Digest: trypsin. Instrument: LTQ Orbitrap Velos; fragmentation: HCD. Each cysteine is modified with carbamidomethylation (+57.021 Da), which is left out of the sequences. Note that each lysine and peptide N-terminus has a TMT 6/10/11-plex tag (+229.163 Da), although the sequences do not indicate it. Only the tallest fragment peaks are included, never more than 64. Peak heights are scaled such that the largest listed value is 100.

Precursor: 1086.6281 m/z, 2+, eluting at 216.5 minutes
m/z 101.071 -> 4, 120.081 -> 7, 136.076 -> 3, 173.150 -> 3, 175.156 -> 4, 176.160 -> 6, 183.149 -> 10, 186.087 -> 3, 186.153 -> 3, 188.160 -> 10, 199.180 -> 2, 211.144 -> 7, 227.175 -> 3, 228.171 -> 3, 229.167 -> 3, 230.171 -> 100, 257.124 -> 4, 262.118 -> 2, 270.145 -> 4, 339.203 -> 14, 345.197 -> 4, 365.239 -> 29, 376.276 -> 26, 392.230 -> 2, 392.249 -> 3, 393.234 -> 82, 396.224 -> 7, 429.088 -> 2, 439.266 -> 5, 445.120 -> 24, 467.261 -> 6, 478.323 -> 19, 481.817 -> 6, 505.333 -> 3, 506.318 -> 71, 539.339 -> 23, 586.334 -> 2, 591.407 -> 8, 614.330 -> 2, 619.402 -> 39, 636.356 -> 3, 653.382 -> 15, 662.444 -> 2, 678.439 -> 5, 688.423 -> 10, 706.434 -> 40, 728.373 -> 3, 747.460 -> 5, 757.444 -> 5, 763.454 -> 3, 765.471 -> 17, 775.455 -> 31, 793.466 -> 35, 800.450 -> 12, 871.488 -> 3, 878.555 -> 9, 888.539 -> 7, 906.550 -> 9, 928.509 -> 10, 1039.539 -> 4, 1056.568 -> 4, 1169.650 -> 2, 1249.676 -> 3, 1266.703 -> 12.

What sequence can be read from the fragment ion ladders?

Precursor: m/z 1086.6281; charge: 2+; neutral mass: 2171.242 Da.

We read the y series from the C-terminus, starting from water plus a proton (19.018):
y1 376.276: +357.258 = K(+229.16)
y2 539.339: +163.063 = Y
y3 653.382: +114.043 = N
y4 800.450: +147.068 = F
y5 871.488: +71.038 = A
y6 928.509: +57.021 = G
y7 1056.568: +128.059 = Q
y8 1169.650: +113.082 = L/I
y9 1266.703: +97.053 = P
Delta mass, final y ion to intact peptide (MH+): 905.55 = an unresolved gap

b ladder, read from the N-terminal end, beginning with a proton (1.007):
b1 393.234: +392.227 = Y with the terminal +229.16
b2 506.318: +113.084 = L/I
b3 619.402: +113.084 = L/I
b4 706.434: +87.032 = S
b5 793.466: +87.032 = S
b6 906.550: +113.084 = L/I

The assignment is YLISSIPLQGAFNYK, and calculation gives its mass as 2171.240 Da. These steps cannot tell L from I.

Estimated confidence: 0.99
Fragment ions:
101.071,immonium Q
120.081,immonium F
136.076,immonium Y
183.149,internal IP-CO
186.087,internal QG
199.180,internal LI-CO
211.144,internal IP
227.175,internal LI
230.171,tag ion
257.124,internal QGA
262.118,internal FN
339.203,internal PLQ
365.239,a_1
376.276,y_1
393.234,b_1
396.224,internal PLQG
467.261,internal PLQGA
478.323,a_2
506.318,b_2
539.339,y_2
591.407,a_3
614.330,internal PLQGAF
619.402,b_3
636.356,y_3-NH3
653.382,y_3
678.439,a_4
688.423,b_4-H2O
706.434,b_4
765.471,a_5
775.455,b_5-H2O
793.466,b_5
800.450,y_4
871.488,y_5
878.555,a_6
888.539,b_6-H2O
906.550,b_6
928.509,y_6
1039.539,y_7-NH3
1056.568,y_7
1169.650,y_8
1249.676,y_9-NH3
1266.703,y_9